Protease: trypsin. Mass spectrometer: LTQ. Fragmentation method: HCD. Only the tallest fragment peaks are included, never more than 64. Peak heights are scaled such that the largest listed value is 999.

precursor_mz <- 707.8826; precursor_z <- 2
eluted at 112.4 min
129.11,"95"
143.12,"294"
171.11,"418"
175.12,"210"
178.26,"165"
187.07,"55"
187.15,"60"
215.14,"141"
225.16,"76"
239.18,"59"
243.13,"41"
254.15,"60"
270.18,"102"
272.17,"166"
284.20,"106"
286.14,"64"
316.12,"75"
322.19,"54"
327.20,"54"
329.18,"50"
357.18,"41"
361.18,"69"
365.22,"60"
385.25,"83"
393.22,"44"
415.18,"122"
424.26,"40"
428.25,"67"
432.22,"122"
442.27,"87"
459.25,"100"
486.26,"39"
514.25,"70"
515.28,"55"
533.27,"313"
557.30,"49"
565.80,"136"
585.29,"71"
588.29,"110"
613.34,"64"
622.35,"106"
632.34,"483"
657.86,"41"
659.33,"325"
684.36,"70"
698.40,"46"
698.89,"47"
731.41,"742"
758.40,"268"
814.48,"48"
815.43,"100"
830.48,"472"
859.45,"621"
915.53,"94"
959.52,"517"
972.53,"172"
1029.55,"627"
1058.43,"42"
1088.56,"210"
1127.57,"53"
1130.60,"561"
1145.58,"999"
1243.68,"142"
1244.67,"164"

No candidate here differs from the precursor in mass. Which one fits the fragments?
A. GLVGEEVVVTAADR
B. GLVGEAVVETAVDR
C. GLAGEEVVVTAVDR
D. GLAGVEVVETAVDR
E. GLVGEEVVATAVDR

A, peptide GLVGEEVVVTAADR. b and y ions matched: 15 for A, 8 for B, 3 for C, 3 for D and 13 for E.

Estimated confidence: 99%
Annotation: 143.12 -> a2, 171.11 -> b2, 175.12 -> y1, 187.07 -> int. GE, 270.18 -> b3, 286.14 -> int. VGE, 316.12 -> int. GEE, 327.20 -> b4, 361.18 -> y3, 415.18 -> int. VGEE, 432.22 -> y4, 533.27 -> y5, 557.30 -> a6, 585.29 -> b6, 632.34 -> y6, 684.36 -> b7, 731.41 -> y7, 830.48 -> y8, 959.52 -> y9, 1088.56 -> y10, 1127.57 -> y11-H2O, 1145.58 -> y11